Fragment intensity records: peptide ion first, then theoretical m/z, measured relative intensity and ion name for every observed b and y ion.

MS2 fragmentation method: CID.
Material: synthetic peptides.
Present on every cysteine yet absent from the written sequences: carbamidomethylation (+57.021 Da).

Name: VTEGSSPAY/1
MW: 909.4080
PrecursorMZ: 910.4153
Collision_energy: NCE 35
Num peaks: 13
253.118 1 y2
330.166 2 b3
350.171 79 y3
387.187 5 b4
437.203 45 y4
474.219 5 b5
524.235 5 y5
561.251 67 b6
581.257 17 y6
658.304 9 b7
710.299 79 y7
729.341 100 b8
811.347 7 y8

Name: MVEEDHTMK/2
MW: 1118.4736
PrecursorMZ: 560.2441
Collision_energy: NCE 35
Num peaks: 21
231.116 18 b2
258.634 1 y4 2+
278.153 3 y2
316.147 1 y5 2+
360.159 5 b3
379.201 6 y3
380.668 1 y6 2+
421.671 1 b7 2+
445.190 12 y7 2+
487.191 1 b8 2+
489.201 2 b4
494.724 16 y8 2+
516.260 10 y4
604.228 4 b5
631.287 10 y5
741.287 6 b6
760.329 24 y6
842.335 4 b7
889.372 100 y7
973.375 7 b8
988.440 12 y8

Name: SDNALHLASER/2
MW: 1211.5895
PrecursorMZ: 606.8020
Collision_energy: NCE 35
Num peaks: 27
175.119 2 y1
203.066 1 b2
304.162 3 y2
317.109 5 b3
356.690 11 y6 2+
376.190 1 b7 2+
388.146 19 b4
391.194 14 y3
413.233 4 y7 2+
448.751 5 y8 2+
455.225 1 b9 2+
462.231 37 y4
501.230 8 b5
505.773 60 y9 2+
519.746 1 b10 2+
563.286 4 y10 2+
575.315 47 y5
638.289 17 b6
712.374 100 y6
751.373 18 b7
822.410 11 b8
825.458 33 y7
896.495 8 y8
909.442 2 b9
1010.538 2 y9
1038.485 4 b10
1125.565 1 y10

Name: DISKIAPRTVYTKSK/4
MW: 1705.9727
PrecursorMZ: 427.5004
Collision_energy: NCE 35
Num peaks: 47
147.113 1 y1
155.101 1 y4 3+
209.455 1 y5 3+
222.626 1 b4 2+
229.118 6 b2
232.147 1 y4 2+
234.145 3 y2
242.478 1 y6 3+
276.160 1 y7 3+
279.168 1 b5 2+
294.512 1 b8 3+
313.679 2 y5 2+
314.687 1 b6 2+
316.150 1 b3
328.194 1 y8 3+
360.545 2 y9 3+
361.217 1 b10 3+
362.240 3 y3
363.213 1 y6 2+
384.224 4 y10 3+
415.571 2 b11 3+
441.264 1 b8 2+
444.245 1 b4
449.254 1 b12 3+
463.287 7 y4
464.617 8 y12 3+
491.788 1 y8 2+
491.952 1 b13 3+
493.628 100 y13 3+
531.323 10 y14 3+
540.314 28 y9 2+
541.322 17 b10 2+
557.329 2 b5
575.833 22 y10 2+
626.351 3 y5
628.366 1 b6
632.375 28 y11 2+
673.377 2 b12 2+
696.422 1 y12 2+
725.419 1 y6
737.425 1 b13 2+
739.938 1 y13 2+
826.467 1 y7
982.568 1 y8
1079.621 1 y9
1081.636 1 b10
1150.658 1 y10

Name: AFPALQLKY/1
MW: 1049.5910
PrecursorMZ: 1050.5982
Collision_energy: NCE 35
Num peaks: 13
310.176 1 y2
316.166 1 b3
387.203 5 b4
423.260 2 y3
500.287 22 b5
551.319 7 y4
628.345 41 b6
664.403 8 y5
735.440 1 y6
741.429 100 b7
832.493 94 y7
869.524 24 b8
979.561 2 y8

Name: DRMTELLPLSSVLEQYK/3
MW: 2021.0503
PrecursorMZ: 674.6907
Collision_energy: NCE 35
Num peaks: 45
202.092 1 b3 2+
272.135 1 b2
284.142 1 y4 2+
310.176 9 y2
317.137 1 b5 2+
373.679 3 b6 2+
390.219 1 y6 2+
403.176 1 b3
430.221 16 b7 2+
433.735 1 y7 2+
438.235 14 y3
477.251 4 y8 2+
478.747 13 b8 2+
504.223 1 b4
533.793 4 y9 2+
535.289 17 b9 2+
567.277 71 y4
578.805 27 b10 2+
582.319 87 y10 2+
622.321 11 b11 2+
633.266 4 b5
638.861 4 y11 2+
680.361 36 y5
695.403 1 y12 2+
728.397 67 b13 2+
746.350 20 b6
779.430 19 y6
792.919 26 b14 2+
810.448 1 y14 2+
856.948 22 b15 2+
859.434 100 b7
866.462 20 y7
875.968 1 y15 2+
938.480 42 b16 2+
953.494 19 y8
956.487 1 b8
1066.578 3 y9
1069.571 4 b9
1156.603 1 b10
1163.631 20 y10
1243.635 1 b11
1276.715 1 y11
1342.703 1 b12
1389.799 1 y12
1584.830 1 b14

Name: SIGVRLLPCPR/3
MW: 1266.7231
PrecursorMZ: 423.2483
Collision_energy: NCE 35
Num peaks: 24
136.589 1 y2 2+
175.119 1 y1
201.123 10 b2
257.161 1 b5 2+
258.145 1 b3
265.131 6 y4 2+
272.172 1 y2
313.703 1 b6 2+
357.213 5 b4
370.245 15 b7 2+
378.215 1 y6 2+
432.202 1 y3
456.266 1 y7 2+
498.787 1 b9 2+
505.800 1 y8 2+
513.314 1 b5
529.255 20 y4
534.311 100 y9 2+
590.853 1 y10 2+
626.398 1 b6
642.339 1 y5
739.482 2 b7
755.423 1 y6
1067.614 1 y9

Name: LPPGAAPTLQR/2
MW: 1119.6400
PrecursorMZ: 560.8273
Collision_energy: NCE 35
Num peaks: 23
175.119 1 y1
211.144 13 b2
303.178 1 y2
308.197 2 b3
343.203 1 y6 2+
365.218 1 b4
407.233 1 y8 2+
416.262 1 y3
436.255 6 b5
455.759 60 y9 2+
504.285 89 y10 2+
507.293 10 b6
517.309 1 y4
604.345 1 b7
614.362 16 y5
685.399 8 y6
705.393 1 b8
756.436 2 y7
813.458 6 y8
818.477 1 b9
910.510 100 y9
946.536 1 b10
1007.563 1 y10

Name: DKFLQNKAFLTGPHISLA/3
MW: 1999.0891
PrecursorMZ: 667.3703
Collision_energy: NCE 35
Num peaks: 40
196.102 1 b3 2+
203.139 6 y2
244.129 8 b2
290.171 4 y3
319.187 2 y6 2+
391.198 15 b3
398.222 4 y8 2+
403.255 6 y4
454.764 3 y9 2+
473.261 15 b8 2+
504.282 17 b4
528.298 8 y10 2+
540.314 12 y5
546.795 18 b9 2+
603.338 48 b10 2+
632.340 100 b5
637.367 79 y6
653.861 38 b11 2+
682.372 10 b12 2+
694.388 27 y7
730.898 8 b13 2+
746.383 8 b6
748.915 15 y14 2+
795.436 52 y8
799.428 58 b14 2+
805.457 33 y15 2+
855.970 78 b15 2+
874.478 11 b7
878.991 90 y16 2+
899.486 71 b16 2+
908.520 28 y9
945.515 10 b8
956.028 25 b17 2+
1055.588 15 y10
1092.584 5 b9
1126.625 6 y11
1205.668 2 b10
1306.715 1 b11
1363.737 1 b12
1368.763 1 y13

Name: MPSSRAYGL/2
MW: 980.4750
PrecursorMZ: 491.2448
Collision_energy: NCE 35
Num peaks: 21
189.123 4 y2
229.101 5 b2
280.136 1 b5 2+
290.166 1 y5 2+
316.133 2 b3
333.682 1 y6 2+
352.187 2 y3
377.198 5 y7 2+
397.187 8 b7 2+
403.165 1 b4
423.224 1 y4
425.697 100 b8 2+
425.725 100 y8 2+
559.266 2 b5
579.325 2 y5
630.303 4 b6
666.357 5 y6
753.389 25 y7
793.366 7 b7
850.388 39 b8
850.442 39 y8

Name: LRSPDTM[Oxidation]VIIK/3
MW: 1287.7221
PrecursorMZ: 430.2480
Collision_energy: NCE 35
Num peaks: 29
147.113 27 y1
187.144 1 y3 2+
236.678 3 y4 2+
260.197 26 y2
270.192 7 b2
285.156 36 b5 2+
310.196 9 y5 2+
335.680 26 b6 2+
357.224 4 b3
360.720 59 y6 2+
373.281 58 y3
409.197 100 b7 2+
418.233 52 y7 2+
454.277 1 b4
458.731 30 b8 2+
466.760 3 y8 2+
472.349 52 y4
510.276 12 y9 2+
515.273 42 b9 2+
569.304 30 b5
571.816 48 b10 2+
588.326 6 y10 2+
619.385 17 y5
670.352 5 b6
720.432 15 y6
817.387 4 b7
835.459 1 y7
916.456 4 b8
1029.540 6 b9

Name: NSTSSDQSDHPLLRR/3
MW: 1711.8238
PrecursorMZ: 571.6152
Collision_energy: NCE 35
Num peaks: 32
166.114 1 y2 2+
175.119 1 y1
202.082 8 b2
222.656 1 y3 2+
303.130 1 b3
327.724 2 y5 2+
331.220 1 y2
390.162 1 b4
396.254 28 y6 2+
444.304 1 y3
453.767 1 y7 2+
477.194 1 b5
497.283 2 y8 2+
530.202 1 b10 2+
557.388 1 y4
561.312 12 y9 2+
592.221 1 b6
618.826 8 y10 2+
635.271 1 b12 2+
654.441 1 y5
662.342 23 y11 2+
705.858 74 y12 2+
720.279 1 b7
756.382 100 y13 2+
769.863 1 b14 2+
791.500 3 y6
799.898 11 y14 2+
807.312 1 b8
906.527 1 y7
922.338 1 b9
1059.397 1 b10
1156.450 1 b11